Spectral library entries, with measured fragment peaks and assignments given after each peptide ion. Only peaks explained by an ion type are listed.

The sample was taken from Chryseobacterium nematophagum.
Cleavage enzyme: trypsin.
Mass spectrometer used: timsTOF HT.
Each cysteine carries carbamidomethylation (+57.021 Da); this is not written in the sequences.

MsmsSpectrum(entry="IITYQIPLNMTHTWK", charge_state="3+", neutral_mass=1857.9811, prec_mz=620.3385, msms=[(1127.57, 100, "y9+"), (393.18, 28, "int. TYQ"), (1240.65, 18, "y10+"), (506.26, 13, "int. ITYQ"), (917.44, 9, "y7+"), (672.35, 8, "y5+"), (803.38, 8, "y6+"), (1109.55, 8, "y9-H2O+"), (694.33, 8, "int. PLNMTH"), (1615.81, 7, "y13-NH3+"), (1350.69, 6, "y11-H2O+"), (571.29, 6, "y4+"), (601.33, 5, "b5-H2O+"), (292.13, 4, "int. YQ"), (1368.71, 4, "y11+"), (1407.73, 4, "b12-H2O+"), (816.92, 4, "y13++")])
Reliability: secure, 99%